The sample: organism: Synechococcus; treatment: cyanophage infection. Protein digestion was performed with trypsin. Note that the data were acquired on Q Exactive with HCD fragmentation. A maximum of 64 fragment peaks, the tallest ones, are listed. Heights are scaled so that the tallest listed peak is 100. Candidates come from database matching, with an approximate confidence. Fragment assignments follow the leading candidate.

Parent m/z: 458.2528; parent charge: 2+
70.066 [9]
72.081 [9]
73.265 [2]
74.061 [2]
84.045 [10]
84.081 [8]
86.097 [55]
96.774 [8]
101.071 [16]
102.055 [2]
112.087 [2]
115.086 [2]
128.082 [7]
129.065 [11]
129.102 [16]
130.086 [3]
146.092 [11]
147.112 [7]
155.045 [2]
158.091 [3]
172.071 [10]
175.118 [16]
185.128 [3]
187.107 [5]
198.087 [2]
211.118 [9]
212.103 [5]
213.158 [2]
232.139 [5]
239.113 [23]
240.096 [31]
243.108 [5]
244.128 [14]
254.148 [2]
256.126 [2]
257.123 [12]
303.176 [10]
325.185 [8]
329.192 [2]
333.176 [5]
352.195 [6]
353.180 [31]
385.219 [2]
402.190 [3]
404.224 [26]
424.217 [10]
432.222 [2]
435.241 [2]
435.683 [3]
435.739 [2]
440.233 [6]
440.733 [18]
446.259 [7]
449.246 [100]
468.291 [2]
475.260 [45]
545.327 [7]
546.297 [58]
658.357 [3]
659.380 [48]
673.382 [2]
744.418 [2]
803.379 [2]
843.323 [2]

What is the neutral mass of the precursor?
Taking the proton mass 1.00728 off the m/z and then multiplying by 2 gives 914.491 Da.

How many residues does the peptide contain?
Peptide length = 9 residues.

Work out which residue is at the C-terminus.
Residue: arginine (R).

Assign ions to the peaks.
175.118 is y1 +R, 232.139 is y2 +G, 303.176 is y3 +A, 404.224 is y4 +T, 475.260 is y5 +A, 546.297 is y6 +A, 659.380 is y7 +L, 257.123 is b2 +QQ, 158.091 is y1-NH3, 385.219 is y8-H2O++, 239.113 is b2-H2O, 240.096 is b2-NH3, 352.195 is b3-H2O, 353.180 is b3-NH3, 424.217 is b4-NH3, 101.071 is a1, 449.246 is prec-H2O++, 129.065 is int AG, 185.128 is int LA, 244.128 is int AAT, 74.061 is immonium T, 84.045 is immonium Q-NH3, 86.097 is immonium L/I, 112.087 is immonium R-NH3

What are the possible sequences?
- QQLAATAGR - 99%